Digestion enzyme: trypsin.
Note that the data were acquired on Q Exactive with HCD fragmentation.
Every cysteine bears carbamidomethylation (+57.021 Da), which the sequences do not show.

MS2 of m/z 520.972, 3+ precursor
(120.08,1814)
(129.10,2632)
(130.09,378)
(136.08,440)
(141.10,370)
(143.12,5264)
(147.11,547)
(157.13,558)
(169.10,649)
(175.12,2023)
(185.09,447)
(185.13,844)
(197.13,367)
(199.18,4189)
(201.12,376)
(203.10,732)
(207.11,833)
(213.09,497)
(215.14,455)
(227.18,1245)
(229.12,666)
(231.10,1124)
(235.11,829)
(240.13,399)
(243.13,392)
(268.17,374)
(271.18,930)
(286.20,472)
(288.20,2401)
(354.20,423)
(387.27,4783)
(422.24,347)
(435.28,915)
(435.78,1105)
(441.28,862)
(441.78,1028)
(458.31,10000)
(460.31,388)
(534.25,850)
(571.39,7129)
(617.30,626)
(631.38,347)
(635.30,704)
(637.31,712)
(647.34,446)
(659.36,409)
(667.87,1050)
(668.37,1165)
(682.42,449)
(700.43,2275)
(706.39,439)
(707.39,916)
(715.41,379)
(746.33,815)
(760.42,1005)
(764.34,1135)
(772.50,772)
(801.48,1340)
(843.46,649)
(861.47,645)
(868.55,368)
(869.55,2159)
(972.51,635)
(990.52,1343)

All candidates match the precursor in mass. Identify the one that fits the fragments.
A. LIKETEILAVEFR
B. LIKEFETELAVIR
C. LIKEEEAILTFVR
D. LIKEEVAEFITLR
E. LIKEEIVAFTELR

B fits best.

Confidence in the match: 0.99
Fragment assignments: 458.31 = y4, 571.39 = y5, 387.27 = y3, 199.18 = a2, 288.20 = y2, 700.43 = y6, 175.12 = y1, 120.08 = immonium F, 990.52 = b8, 801.48 = y7, 227.18 = b2, 668.37 = y11^2 iso1, 231.10 = int(ET), 667.87 = y11^2, 760.42 = b6, 271.18 = y2-NH3, 441.28 = y4-NH3, 534.25 = int(KEFE), 185.13 = int(LA), 203.10 = int(ET-CO), 843.46 = b7-H2O, 861.47 = b7, 972.51 = b8-H2O, 157.13 = int(LA-CO), 213.09 = int(ET-H2O), 286.20 = y5^2, 215.14 = int(EL-CO), 682.42 = y6-H2O, 243.13 = int(EL), 715.41 = y12-H2O^2, 631.38 = b5, 422.24 = b7-H2O^2